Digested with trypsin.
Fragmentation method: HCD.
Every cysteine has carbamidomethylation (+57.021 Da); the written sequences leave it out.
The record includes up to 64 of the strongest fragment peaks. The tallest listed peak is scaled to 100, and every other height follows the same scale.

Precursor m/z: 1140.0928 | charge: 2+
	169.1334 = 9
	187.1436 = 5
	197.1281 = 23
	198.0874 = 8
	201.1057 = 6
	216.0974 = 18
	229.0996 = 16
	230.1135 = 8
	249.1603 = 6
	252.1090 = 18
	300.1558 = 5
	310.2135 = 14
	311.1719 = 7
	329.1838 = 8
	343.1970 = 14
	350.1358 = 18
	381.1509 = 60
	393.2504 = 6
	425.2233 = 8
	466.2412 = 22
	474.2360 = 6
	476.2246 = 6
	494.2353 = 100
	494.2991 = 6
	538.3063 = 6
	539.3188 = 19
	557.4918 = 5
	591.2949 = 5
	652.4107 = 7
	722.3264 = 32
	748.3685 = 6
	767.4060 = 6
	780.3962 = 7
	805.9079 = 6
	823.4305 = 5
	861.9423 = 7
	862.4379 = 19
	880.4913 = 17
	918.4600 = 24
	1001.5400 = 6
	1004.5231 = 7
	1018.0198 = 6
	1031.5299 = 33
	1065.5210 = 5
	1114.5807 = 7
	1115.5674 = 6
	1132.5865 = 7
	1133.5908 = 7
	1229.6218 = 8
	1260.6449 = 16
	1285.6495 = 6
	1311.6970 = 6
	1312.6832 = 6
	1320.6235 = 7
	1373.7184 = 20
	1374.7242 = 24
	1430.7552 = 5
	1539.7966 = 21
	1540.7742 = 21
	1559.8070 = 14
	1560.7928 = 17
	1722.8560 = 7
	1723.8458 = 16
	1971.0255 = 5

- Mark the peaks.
  252.1090: b3+ +GGH
381.1509: b4+ +E
494.2353: b5+ +I
591.2949: b6+ +P
722.3264: b7+ +M
918.4600: b9+ +PV
1031.5299: b10+ +I
1132.5865: b11+ +T
1260.6449: b12+ +Q
1373.7184: b13+ +I
1430.7552: b14+ +G
1559.8070: b15+ +E
780.3962: b15++
1722.8560: b16+ +Y
861.9423: b16++
539.3188: y5-H2O+
1001.5400: y9-H2O+
476.2246: b5-H2O+
1114.5807: b11-H2O+
466.2412: a5+
169.1334: internal PV-CO
197.1281: internal PV
198.0874: internal NT-H2O
201.1057: internal PM-CO
216.0974: internal NT
229.0996: internal PM
230.1135: internal TQ
300.1558: internal IGE
310.2135: internal PVI
311.1719: internal LNT-H2O
329.1838: internal LNT
343.1970: internal ITQ
350.1358: internal GEY
425.2233: internal PMPV
538.3063: internal PMPVI
1133.5908: b11+ 13C
1374.7242: b13+ 13C

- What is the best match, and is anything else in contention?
  GGHEIPMPVITQIGEYLNTIP
Probability correct: 0.99

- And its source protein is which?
  Serine esterase, putative (estA, Q6MIF3, Bdellovibrio bacteriovorus), residues 206 to 226.

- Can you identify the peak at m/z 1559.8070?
  For m/z 1559.8070, the assignment is b15+: the first 15 residues (GGHEIPMPVITQIGE), charge 1+.